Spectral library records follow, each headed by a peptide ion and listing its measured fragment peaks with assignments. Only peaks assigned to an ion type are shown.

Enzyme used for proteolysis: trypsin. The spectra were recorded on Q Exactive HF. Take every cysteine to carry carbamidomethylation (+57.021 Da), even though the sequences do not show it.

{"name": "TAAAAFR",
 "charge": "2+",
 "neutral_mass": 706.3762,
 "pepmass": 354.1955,
 "mz_values": [143.081,145.096,158.092,173.091,175.118,244.128,305.159,322.185,376.196,393.222,464.259,535.297,606.334],
 "intensity_values": [5,66,4,36,27,6,5,2,3,13,31,100,15],
 "ion": ["int. AA","a2","y1-NH3","b2","y1","b3","y2-NH3","y2","y3-NH3","y3","y4","y5","y6"]}
Confidence in the match: 0.99

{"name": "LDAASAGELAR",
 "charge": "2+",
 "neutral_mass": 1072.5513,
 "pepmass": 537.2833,
 "mz_values": [157.133,159.075,175.118,185.128,187.070,201.122,229.117,258.107,272.158,300.153,359.238,545.301,616.337,703.369,774.406,845.444,960.468],
 "intensity_values": [5,16,24,2,16,8,44,18,6,10,3,33,44,100,89,29,61],
 "ion": ["int. LA-CO","int. AS","y1","int. LA","int. DA","a2","b2","int. DAA","a3","b3","y3","y5","y6","y7","y8","y9","y10"]}
Confidence in the match: 0.99